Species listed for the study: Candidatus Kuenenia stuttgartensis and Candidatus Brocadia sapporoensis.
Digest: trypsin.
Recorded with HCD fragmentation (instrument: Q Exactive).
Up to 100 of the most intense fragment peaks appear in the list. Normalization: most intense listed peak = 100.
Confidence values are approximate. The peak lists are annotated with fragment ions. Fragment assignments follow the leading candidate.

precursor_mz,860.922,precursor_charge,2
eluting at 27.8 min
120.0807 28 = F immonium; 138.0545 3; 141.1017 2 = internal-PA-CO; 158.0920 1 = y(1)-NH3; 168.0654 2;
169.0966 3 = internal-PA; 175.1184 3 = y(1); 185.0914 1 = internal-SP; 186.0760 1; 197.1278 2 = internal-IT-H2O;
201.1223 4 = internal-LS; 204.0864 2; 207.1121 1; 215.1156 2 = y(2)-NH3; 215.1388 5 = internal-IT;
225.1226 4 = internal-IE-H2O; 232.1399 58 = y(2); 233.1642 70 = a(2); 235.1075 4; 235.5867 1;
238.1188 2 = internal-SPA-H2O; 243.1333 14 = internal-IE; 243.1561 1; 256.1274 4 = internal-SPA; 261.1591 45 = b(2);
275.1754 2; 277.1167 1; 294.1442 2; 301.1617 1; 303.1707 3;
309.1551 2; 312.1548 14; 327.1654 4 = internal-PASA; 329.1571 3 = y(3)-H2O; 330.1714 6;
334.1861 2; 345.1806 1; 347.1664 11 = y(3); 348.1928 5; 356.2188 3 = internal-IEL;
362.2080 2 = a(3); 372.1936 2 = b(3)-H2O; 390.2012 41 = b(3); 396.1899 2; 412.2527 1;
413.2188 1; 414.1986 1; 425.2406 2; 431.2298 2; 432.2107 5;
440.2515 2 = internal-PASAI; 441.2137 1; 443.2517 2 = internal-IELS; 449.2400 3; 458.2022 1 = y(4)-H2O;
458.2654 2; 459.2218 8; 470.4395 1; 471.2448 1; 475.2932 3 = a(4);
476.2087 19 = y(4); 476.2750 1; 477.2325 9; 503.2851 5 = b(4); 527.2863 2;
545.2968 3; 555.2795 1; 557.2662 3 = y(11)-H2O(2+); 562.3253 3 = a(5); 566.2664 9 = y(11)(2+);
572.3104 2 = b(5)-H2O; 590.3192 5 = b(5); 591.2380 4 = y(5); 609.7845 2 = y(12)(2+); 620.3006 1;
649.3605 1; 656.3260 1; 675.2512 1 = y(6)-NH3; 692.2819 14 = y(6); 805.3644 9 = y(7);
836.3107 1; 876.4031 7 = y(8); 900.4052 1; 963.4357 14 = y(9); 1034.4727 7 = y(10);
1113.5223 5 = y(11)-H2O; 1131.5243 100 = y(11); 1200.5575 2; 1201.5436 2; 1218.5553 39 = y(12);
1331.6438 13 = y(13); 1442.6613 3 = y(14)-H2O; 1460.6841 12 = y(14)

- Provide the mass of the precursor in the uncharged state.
  1719.829 Da, found by subtracting 1.00728 from the m/z and multiplying the difference by 2.

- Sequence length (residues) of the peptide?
  Length: 16 residues.

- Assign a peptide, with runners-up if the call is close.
  FIELSPASAITDEN(+0.98)GR
Estimated probability: 99%

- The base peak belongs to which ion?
  m/z 1131.5243 represents y(11), namely the last 11 residues (PASAITDENGR), charge 1+.

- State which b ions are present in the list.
  b2, b3, b4 and b5.

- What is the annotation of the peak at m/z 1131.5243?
  The ion at m/z 1131.5243 is y(11), corresponding to the last 11 residues (PASAITDENGR), charge 1+.